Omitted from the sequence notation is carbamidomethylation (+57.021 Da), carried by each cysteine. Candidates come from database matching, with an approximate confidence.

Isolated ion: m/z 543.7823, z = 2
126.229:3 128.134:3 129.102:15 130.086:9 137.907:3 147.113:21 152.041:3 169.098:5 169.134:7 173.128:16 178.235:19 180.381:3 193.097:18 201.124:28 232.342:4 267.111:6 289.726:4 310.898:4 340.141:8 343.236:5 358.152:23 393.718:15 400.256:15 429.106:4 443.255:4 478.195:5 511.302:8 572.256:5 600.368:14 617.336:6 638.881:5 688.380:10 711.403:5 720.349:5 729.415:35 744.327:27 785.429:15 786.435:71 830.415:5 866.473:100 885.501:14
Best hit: GYHESIGPVK
Posterior probability: 0.99
Mods: none | Elemental formula: C49H75N13O15 | Monoisotopic mass: 1085.5506 Da | Explained intensity: 60% | Bonds covered: 6 of 9 | Observed mass: 1085.550 Da | Order taken from the database: G1-Y2, S5-I6, P8-V9
Fragment assignments:
- y1-H2O+, 129.102
- y1-NH3+, 130.086
- y1+, 147.113
- internal SI-CO, 173.128
- a2+, 193.097
- internal SI, 201.124
- internal HE, 267.111
- b3-H2O+, 340.141
- y3+, 343.236
- b3+, 358.152
- y4+, 400.256
- y6+, 600.368
- y7-H2O+, 711.403
- y7+, 729.415
- b7+, 744.327
- y8+, 866.473

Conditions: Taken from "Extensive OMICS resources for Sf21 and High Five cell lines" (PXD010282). Organisms in this study: Spodoptera frugiperda and Trichoplusia ni. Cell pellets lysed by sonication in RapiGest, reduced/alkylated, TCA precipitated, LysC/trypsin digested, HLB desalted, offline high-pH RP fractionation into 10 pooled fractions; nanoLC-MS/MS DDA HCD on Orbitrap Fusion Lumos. Cleaved with trypsin. Processing: isotope clusters collapsed and converted to charge 1; other peaks left as measured.